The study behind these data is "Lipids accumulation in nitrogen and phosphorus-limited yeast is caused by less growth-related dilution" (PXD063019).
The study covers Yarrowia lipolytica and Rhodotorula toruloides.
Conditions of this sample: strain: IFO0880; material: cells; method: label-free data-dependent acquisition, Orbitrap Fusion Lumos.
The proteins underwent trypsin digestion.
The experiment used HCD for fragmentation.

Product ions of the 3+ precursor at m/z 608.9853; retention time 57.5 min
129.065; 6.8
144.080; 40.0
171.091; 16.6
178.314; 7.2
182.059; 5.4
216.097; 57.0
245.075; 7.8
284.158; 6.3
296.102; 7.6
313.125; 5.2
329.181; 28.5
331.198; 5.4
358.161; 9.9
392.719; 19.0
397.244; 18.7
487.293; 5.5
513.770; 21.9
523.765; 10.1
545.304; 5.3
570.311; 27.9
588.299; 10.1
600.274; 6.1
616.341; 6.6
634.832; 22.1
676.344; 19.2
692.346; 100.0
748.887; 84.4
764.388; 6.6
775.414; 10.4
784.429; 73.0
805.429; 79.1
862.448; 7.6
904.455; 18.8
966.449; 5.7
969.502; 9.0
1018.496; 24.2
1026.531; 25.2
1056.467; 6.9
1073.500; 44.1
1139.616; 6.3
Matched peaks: 331.198 -> y3, 487.293 -> y4, 616.341 -> y5, 784.429 -> y7, 392.719 -> y7²⁺, 969.502 -> y9, 1026.531 -> y10, 513.770 -> y10²⁺, 1139.616 -> y11, 570.311 -> y11²⁺, 634.832 -> y12²⁺, 692.346 -> y13²⁺, 748.887 -> y14²⁺, 805.429 -> y15²⁺, 862.448 -> y16²⁺, 216.097 -> b2, 329.181 -> b3, 245.075 -> int(DE), 358.161 -> int(LDE)
Interpretation: TNLLDELGGQPAERPSK
Match confidence: 99%
Other possibilities: none in contention
Mods: none
Molecular formula: C77H129N23O28
Theoretical neutral mass: 1823.9377 Da
Intensity explained: 68%
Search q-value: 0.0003
Organism: Rhodotorula toruloides
Neutral mass: 1823.934 Da